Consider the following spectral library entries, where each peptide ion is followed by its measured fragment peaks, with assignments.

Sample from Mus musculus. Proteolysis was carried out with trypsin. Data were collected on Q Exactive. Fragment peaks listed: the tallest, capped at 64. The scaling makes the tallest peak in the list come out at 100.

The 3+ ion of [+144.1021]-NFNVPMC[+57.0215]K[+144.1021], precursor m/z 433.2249
110.07 -- 4
119.05 -- 2
120.08 -- 6 immonium F
133.04 -- 5 immonium C(cam)
136.08 -- 29
145.11 -- 12 whole tag
149.07 -- 1
153.10 -- 17
201.11 -- 15 PM-CO internal
228.18 -- 4
229.10 -- 6 PM internal
231.16 -- 3 a1
232.14 -- 3
238.12 -- 2
246.19 -- 3
253.61 -- 4
259.15 -- 29 b1
260.64 -- 2
262.12 -- 2 FN internal
288.12 -- 4
291.21 -- 49 y1
301.20 -- 2
307.14 -- 1
333.63 -- 2
340.17 -- 7 y4++
360.20 -- 3
360.24 -- 2
378.23 -- 8 a2
389.13 -- 2 PMC[+57.0215] internal
392.17 -- 2
404.30 -- 15
406.22 -- 26 b2
415.21 -- 1
419.24 -- 1
429.22 -- 8
447.23 -- 12
449.24 -- 3
450.24 -- 3
451.24 -- 80 y2
453.24 -- 2
475.24 -- 8
491.27 -- 2
492.27 -- 20 a3
503.24 -- 2 b3-NH3
506.21 -- 7
517.38 -- 7
518.26 -- 4
520.26 -- 100 b3
523.24 -- 4
532.32 -- 6
542.31 -- 12
560.32 -- 14
574.31 -- 2
575.24 -- 6
580.28 -- 2
581.28 -- 2
582.29 -- 45 y3
584.28 -- 2
591.34 -- 12 a4
619.33 -- 22 b4
631.35 -- 17
638.25 -- 3
666.25 -- 6
679.34 -- 26 y4
Conf.: confident

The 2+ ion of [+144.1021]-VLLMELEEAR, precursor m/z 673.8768
120.08 -- 11
136.08 -- 10
145.11 -- 58 whole tag
157.13 -- 30
158.09 -- 10 y1-NH3
159.09 -- 8
175.12 -- 61 y1
185.13 -- 33
185.16 -- 14
199.18 -- 6 LL-CO internal
213.16 -- 10
216.18 -- 27 a1
227.18 -- 8 LL internal
229.13 -- 8 y2-NH3
243.13 -- 6 EL internal
244.18 -- 46 b1
246.16 -- 73 y2
260.14 -- 11
261.09 -- 11 ME internal
284.14 -- 7
288.20 -- 5
291.21 -- 16
298.21 -- 31
357.26 -- 37 b2
359.20 -- 8
369.29 -- 8
372.17 -- 6 ELE internal
374.15 -- 13
374.18 -- 8 LME internal
375.20 -- 21 y3
387.20 -- 6
397.28 -- 9
404.30 -- 6
442.35 -- 12 a3
470.35 -- 36 b3
472.29 -- 5
487.26 -- 6 LLME internal
504.24 -- 7 y4
587.32 -- 17
601.39 -- 9 b4
617.33 -- 31 y5
644.38 -- 5
648.35 -- 9
651.34 -- 5
670.33 -- 12
687.36 -- 37
728.36 -- 6 y6-H2O
730.43 -- 21 b5
746.37 -- 28 y6
776.41 -- 10
833.40 -- 5
843.51 -- 5 b6
850.42 -- 34
877.41 -- 73 y7
888.44 -- 6
949.49 -- 51
973.46 -- 5
990.49 -- 72 y8
1048.56 -- 24
1102.49 -- 6
1103.58 -- 100 y9
1161.64 -- 9
1201.56 -- 7
1202.65 -- 87
Conf.: confident

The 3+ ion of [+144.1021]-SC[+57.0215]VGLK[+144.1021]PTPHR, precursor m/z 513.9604
110.07 -- 32 immonium H
145.11 -- 52 whole tag
145.11 -- 5
158.09 -- 7 y1-NH3
163.12 -- 10
175.12 -- 35 y1
228.18 -- 15
232.14 -- 9 b1
242.15 -- 5
246.16 -- 4
246.19 -- 5
255.15 -- 25
264.18 -- 8
272.17 -- 13
291.21 -- 100
292.18 -- 11
303.18 -- 8
312.67 -- 9
348.24 -- 6
378.25 -- 11
388.27 -- 4
402.24 -- 6
406.24 -- 15
409.23 -- 4 y3
413.23 -- 5
416.26 -- 9
467.27 -- 8 b6++
475.24 -- 6
481.79 -- 5
493.25 -- 5 y4-NH3
505.27 -- 8
516.29 -- 5
517.27 -- 7
520.23 -- 7
520.32 -- 7
534.30 -- 7
538.28 -- 8
548.26 -- 5 b4
583.81 -- 6
607.33 -- 16 y5
609.32 -- 10
610.32 -- 16
611.31 -- 5
621.33 -- 24
633.34 -- 5
633.41 -- 4
698.39 -- 7
698.87 -- 8
718.35 -- 9
723.41 -- 6
735.38 -- 32
736.34 -- 13
737.34 -- 5
746.49 -- 5
754.35 -- 6
758.42 -- 6
784.40 -- 5
794.44 -- 6
864.43 -- 6
865.42 -- 9
880.47 -- 4
881.47 -- 32
882.45 -- 72
883.55 -- 7
Conf.: probable

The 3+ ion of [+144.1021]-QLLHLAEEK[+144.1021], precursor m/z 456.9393
102.06 -- 5 immonium E
110.07 -- 100 immonium H
120.08 -- 11
136.08 -- 16
145.11 -- 26 whole tag
157.13 -- 3
158.09 -- 4
159.09 -- 5
163.12 -- 10
175.12 -- 17
185.16 -- 4
209.16 -- 4
216.15 -- 4
216.18 -- 3
223.15 -- 6 LH-CO internal
228.18 -- 7
240.15 -- 9
244.18 -- 7
246.19 -- 4
251.15 -- 5 LH internal
258.19 -- 3
273.17 -- 18 b1
287.18 -- 4
289.21 -- 3
291.21 -- 71 y1
296.71 -- 3
301.20 -- 4
304.70 -- 14
311.66 -- 3
316.70 -- 4
318.70 -- 21 b4++
340.71 -- 3
343.25 -- 3
354.71 -- 3
356.22 -- 4
357.26 -- 8
358.26 -- 8 a2
362.25 -- 5
365.23 -- 6
386.25 -- 44 b2
388.27 -- 4
392.26 -- 4
397.26 -- 8
402.25 -- 18 y2-H2O
404.30 -- 8
420.26 -- 22 y2
422.26 -- 3
449.29 -- 4
461.32 -- 6
471.34 -- 15 a3
497.80 -- 4
499.34 -- 66 b3
503.26 -- 11
531.29 -- 20 y3-H2O
546.34 -- 6
549.30 -- 15 y3
608.40 -- 9 a4
620.34 -- 37 y4
632.40 -- 3
636.40 -- 12 b4
666.32 -- 3
668.35 -- 3
669.35 -- 3
733.42 -- 10 y5
Conf.: confident

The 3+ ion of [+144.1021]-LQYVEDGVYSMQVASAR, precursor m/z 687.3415
110.07 -- 79
120.08 -- 70
133.04 -- 32
136.08 -- 100 immonium Y
145.11 -- 70 whole tag
158.09 -- 17 y1-NH3
159.09 -- 12
163.12 -- 15
175.12 -- 70 y1
179.09 -- 17
207.09 -- 39
216.18 -- 14
244.18 -- 22
258.19 -- 29 b1
262.15 -- 27
291.21 -- 54
320.17 -- 17
329.13 -- 13
330.19 -- 23
333.19 -- 19 y3
378.25 -- 19
386.25 -- 37 b2
391.19 -- 24
401.26 -- 12
404.23 -- 38 y4
419.24 -- 44
429.26 -- 25
454.28 -- 14
458.27 -- 31
476.26 -- 15
503.29 -- 41 y5
521.32 -- 22 a3
537.32 -- 14
549.32 -- 78 b3
558.30 -- 37
572.32 -- 99
631.35 -- 44 y6
648.39 -- 53 b4
691.39 -- 24
692.34 -- 18
705.43 -- 13
719.39 -- 50
762.39 -- 30 y7
763.38 -- 66
767.38 -- 13
777.43 -- 22 b5
788.41 -- 22
849.42 -- 55 y8
873.48 -- 14
876.46 -- 44
879.41 -- 13
892.46 -- 24 b6
949.48 -- 66 b7
966.49 -- 15
967.49 -- 21
1012.49 -- 49 y9
1013.50 -- 30
1047.51 -- 18
1048.54 -- 22 b8
1082.54 -- 62
1129.55 -- 22
1130.56 -- 47
1228.62 -- 15
1229.62 -- 39
Conf.: probable